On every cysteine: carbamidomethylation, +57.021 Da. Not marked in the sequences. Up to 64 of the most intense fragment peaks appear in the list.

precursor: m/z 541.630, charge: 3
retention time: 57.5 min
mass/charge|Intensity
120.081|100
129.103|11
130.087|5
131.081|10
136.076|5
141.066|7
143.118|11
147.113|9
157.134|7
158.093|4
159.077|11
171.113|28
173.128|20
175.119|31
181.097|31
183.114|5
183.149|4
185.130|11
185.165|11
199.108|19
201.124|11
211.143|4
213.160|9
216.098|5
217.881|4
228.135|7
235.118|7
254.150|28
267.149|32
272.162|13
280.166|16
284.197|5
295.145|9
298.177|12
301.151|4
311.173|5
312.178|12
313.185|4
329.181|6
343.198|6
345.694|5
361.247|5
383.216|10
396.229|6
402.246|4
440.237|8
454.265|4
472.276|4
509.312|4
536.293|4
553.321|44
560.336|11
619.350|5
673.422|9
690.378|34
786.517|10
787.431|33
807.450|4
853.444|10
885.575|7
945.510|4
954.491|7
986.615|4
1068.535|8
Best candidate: ASLAVLNTYHGLAHR
Probability correct: 0.99
Mods: none
Calculated mass: 1621.8689 Da
Explained intensity: 34%
Backbone bonds with an ion: 11 of 14
Protein: UDP-N-acetylmuramoylalanine--D-glutamate ligase (murD, B4F113)
Taxon: Proteus mirabilis
Neutral mass: 1621.868 Da
Interpreted peaks:
- 131.081: a2
- 136.076: imm(Y)
- 141.066: b2-H2O
- 158.093: y1-NH3
- 159.077: b2
- 175.119: y1
- 254.150: b3-H2O
- 272.162: b3
- 284.197: int LAV
- 311.173: int LNT-H2O
- 312.178: y2
- 329.181: int LNT
- 343.198: b4
- 345.694: y6^2
- 383.216: y3
- 536.293: y5-NH3
- 553.321: y5
- 690.378: y6
- 853.444: y7
- 954.491: y8
- 1068.535: y9

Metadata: Species listed for the study: Candida albicans and Proteus mirabilis HI4320. Sample details: strain: HI4320; medium: KBM cell culture medium; treatment: none (unconditioned medium); time: 5 h. Protease for the digest: trypsin. Spectra from Q Exactive HF.